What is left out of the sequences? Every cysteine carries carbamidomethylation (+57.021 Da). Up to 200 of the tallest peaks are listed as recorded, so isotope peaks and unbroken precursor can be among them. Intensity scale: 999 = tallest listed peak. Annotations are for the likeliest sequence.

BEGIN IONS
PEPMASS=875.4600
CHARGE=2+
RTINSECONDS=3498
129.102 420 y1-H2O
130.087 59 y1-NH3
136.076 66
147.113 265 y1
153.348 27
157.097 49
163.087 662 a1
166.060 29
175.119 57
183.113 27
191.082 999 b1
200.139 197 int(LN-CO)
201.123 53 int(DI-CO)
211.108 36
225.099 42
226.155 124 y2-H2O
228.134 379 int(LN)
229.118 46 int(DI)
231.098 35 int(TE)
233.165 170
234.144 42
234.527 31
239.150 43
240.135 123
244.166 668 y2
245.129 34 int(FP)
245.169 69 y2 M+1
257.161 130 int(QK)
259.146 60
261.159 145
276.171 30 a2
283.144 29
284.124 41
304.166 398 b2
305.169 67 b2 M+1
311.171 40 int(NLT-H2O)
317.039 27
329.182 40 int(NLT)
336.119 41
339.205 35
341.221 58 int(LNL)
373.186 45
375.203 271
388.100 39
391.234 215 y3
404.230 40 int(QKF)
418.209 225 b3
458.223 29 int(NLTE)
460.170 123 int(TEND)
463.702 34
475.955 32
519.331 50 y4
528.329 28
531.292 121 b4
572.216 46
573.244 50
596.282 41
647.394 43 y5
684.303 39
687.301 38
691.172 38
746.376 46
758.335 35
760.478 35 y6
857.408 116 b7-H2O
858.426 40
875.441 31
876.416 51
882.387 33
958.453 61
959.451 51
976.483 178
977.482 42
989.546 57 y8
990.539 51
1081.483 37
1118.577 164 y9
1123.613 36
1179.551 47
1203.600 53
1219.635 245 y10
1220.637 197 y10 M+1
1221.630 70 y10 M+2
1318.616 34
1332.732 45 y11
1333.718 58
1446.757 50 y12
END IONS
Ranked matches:
1) [Carbamyl]-FLNLTENDIQKFPK - firm
Mods: carbamylation on the N-terminus | Elemental formula: C80H124N20O24 | Calculated mass: 1748.9097 Da

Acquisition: Taxon: Homo sapiens. The sample: material: lung tissue; clinical group: lung squamous cell carcinoma tumor; method: label-free LC-MS/MS, Q Exactive, basic reversed-phase fractionation; fraction: bRPLC fraction 06. Cleaved with trypsin. The fragmentation method was HCD.